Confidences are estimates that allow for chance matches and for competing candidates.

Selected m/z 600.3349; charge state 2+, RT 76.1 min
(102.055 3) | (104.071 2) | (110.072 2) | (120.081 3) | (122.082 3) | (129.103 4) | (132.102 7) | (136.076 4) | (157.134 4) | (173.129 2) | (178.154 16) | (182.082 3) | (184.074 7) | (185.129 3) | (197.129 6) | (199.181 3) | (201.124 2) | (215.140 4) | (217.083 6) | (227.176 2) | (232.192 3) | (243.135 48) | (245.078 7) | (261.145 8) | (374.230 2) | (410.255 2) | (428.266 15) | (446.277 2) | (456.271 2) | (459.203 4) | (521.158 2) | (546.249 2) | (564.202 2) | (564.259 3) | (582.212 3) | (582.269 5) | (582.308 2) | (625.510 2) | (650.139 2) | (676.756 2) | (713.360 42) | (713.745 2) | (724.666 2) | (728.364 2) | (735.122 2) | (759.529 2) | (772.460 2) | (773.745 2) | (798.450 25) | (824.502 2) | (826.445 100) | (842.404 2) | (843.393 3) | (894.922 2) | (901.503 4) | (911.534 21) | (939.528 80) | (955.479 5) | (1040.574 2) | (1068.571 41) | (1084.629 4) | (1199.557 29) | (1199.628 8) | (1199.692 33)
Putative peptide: DELRAQIIEL (99%)
Monoisotopic mass: 1198.6558 Da
Share of listed intensity explained: 65%
Cleavages seen: 5 of 9
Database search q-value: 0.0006
Source protein: CD2-associated protein (CD2AP, Q9Y5K6)
Position in protein: 584-593
Peak identities: 826.45: b7; 939.53: b8; 243.14: y2-H2O; 713.36: b6; 1068.57: b9; 798.45: a7; 911.53: a8; 261.15: y2; 132.10: y1; 245.08: b2; 217.08: a2; 102.06: Imm-E; 199.18: int II-CO; 824.50: y7-H2O; 374.23: y3; 227.18: int II; 1040.57: a9

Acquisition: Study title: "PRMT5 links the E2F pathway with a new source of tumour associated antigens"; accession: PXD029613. Material from Homo sapiens was analysed. Sample details: strain: HCT116; material: colon cancer cells. No enzymatic digestion preceded the measurement of these peptides. Mass spectrometer used: Orbitrap Fusion Lumos.